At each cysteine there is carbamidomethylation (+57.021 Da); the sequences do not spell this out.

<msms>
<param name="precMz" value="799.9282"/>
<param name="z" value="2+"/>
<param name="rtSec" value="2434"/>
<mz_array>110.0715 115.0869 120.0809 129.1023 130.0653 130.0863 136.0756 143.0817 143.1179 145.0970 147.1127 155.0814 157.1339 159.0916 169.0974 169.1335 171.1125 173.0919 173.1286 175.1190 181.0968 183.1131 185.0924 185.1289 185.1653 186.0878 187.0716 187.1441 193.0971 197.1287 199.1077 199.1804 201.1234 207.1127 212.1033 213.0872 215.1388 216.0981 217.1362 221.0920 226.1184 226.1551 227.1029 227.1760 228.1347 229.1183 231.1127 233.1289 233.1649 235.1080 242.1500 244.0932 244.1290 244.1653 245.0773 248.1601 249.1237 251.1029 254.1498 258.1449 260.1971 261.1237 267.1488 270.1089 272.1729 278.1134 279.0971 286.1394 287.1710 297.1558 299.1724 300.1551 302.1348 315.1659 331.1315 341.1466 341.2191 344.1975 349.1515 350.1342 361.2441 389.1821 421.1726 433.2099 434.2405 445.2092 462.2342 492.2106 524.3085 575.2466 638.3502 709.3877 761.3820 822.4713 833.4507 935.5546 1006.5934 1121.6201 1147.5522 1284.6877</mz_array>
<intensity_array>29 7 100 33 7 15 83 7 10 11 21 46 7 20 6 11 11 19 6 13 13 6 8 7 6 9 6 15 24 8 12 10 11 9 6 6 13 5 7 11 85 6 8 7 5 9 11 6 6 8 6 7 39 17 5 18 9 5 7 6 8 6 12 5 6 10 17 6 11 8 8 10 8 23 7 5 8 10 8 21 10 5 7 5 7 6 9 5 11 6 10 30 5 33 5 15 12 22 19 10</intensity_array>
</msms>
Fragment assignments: {"129.10": "y1-H2O", "130.09": "y1-NH3", "136.08": "immonium Y", "145.10": "a2", "147.11": "y1", "155.08": "b2-H2O", "173.09": "b2", "226.12": "b3-H2O", "244.13": "b3", "248.16": "y2", "287.17": "a4", "297.16": "b4-H2O", "299.17": "internal IAN", "300.16": "internal DAI", "315.17": "b4", "349.15": "internal ANY", "350.13": "internal AYD", "361.24": "y3", "421.17": "internal AAYD", "462.23": "internal IANY", "524.31": "y4", "575.25": "b6-H2O", "638.35": "y5", "709.39": "y6", "822.47": "y7", "935.55": "y8", "1006.59": "y9", "1121.62": "y10", "1284.69": "y11"}
Leading candidate: ATAAYDAIIANYLTK
Estimated confidence: 0.99
Mods: none
Molecular formula: C73H115N17O23
Monoisotopic mass: 1597.8352 Da
Error: +4.2 ppm
Matched intensity: 47%
Observed mass: 1597.842 Da
Order not shown by the fragments: A1-T2

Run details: Peptides were generated by digestion with trypsin. Mass spectrometer: Q Exactive. Fragmentation method: HCD.